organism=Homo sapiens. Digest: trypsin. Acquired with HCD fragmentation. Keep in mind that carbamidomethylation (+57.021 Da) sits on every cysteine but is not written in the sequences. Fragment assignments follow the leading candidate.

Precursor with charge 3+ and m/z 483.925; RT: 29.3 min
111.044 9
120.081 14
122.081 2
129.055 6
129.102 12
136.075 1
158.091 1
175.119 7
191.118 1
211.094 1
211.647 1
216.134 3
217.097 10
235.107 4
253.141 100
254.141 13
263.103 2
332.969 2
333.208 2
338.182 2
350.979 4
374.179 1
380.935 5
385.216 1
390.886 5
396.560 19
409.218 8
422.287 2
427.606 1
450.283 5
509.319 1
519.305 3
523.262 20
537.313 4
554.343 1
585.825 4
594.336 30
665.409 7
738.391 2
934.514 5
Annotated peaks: 175.119 y1 | 338.182 y2 | 409.218 y3 | 523.262 y4 | 738.391 y6 | 934.514 y8 | 594.336 y10 2+ | 396.560 y10 3+ | 263.103 b2 | 158.091 y1-NH3 | 585.825 y10-NH3 2+ | 235.107 a2 | 450.283 int. PRPV | 537.313 int. PRPVS | 665.409 int. PRPVSK | 120.081 immonium F | 136.075 immonium Y
Potential peptides:
1. FDPRPVSKNAYR (prob. 0.99)
Theoretical neutral mass: 1448.7524 Da
Share of listed intensity explained: 42%
Backbone bonds with an ion: 7 of 11
Species: Homo sapiens
Neutral mass: 1448.753 Da
Order taken from the database: F1-D2, P3-R4, P5-V6, S7-K8